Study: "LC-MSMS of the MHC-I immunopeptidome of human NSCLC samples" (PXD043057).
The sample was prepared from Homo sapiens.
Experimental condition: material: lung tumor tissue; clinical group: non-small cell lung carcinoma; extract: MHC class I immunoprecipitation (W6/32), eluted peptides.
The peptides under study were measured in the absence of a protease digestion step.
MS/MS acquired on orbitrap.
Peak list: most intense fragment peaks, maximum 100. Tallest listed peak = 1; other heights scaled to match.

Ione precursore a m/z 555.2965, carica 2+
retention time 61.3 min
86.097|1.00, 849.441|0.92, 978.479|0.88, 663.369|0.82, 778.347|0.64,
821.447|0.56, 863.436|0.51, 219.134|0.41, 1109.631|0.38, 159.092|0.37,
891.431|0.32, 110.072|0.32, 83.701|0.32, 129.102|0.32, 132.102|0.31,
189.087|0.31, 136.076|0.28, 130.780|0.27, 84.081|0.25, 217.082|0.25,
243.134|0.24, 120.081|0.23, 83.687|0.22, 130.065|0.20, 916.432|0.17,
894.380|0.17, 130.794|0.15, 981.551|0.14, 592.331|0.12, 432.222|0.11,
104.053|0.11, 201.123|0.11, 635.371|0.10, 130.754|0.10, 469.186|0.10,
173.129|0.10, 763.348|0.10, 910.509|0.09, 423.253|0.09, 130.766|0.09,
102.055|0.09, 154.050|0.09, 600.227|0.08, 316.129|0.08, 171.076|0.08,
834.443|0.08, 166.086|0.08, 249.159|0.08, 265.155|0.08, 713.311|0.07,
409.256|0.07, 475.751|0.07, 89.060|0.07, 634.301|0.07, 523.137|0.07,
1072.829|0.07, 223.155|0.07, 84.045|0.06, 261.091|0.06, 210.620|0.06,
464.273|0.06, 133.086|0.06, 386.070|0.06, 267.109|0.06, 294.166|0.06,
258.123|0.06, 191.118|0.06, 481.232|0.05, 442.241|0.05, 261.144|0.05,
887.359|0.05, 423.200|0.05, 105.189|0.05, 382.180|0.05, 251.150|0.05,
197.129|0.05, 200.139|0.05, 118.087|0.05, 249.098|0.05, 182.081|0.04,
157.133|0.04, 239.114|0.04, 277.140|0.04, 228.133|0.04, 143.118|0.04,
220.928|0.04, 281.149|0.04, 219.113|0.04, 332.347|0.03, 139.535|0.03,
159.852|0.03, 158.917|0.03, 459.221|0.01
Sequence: HRVAQAWEL (firm)
PTMs: none
Monoisotopic mass: 1108.5778 Da
Precursor error: +0.6 ppm
Cleavages seen: 6 of 8
From protein: Sphingomyelin phosphodiesterase 2 (SMPD2, O60906)
Stretches of unproven order: H1-R2, V3-A4
Ion assignments: 86.097 immonium L/I, 849.441 b7, 978.479 b8, 663.369 b6, 821.447 a7, 159.092 immonium W, 110.072 immonium H, 132.102 y1, 243.134 y2-H2O, 592.331 b5, 635.371 a6, 102.055 immonium E, 84.045 immonium E-H2O, 464.273 b4, 294.166 b2, 481.232 b8-NH3 2+, 261.144 y2, 277.140 b2-NH3
Probable co-eluting peptide: SEMEMAHLY [z=2] - 182.081 y1, 217.082 b2, 432.222 y3, 634.301 y5, 763.348 y6, 894.380 y7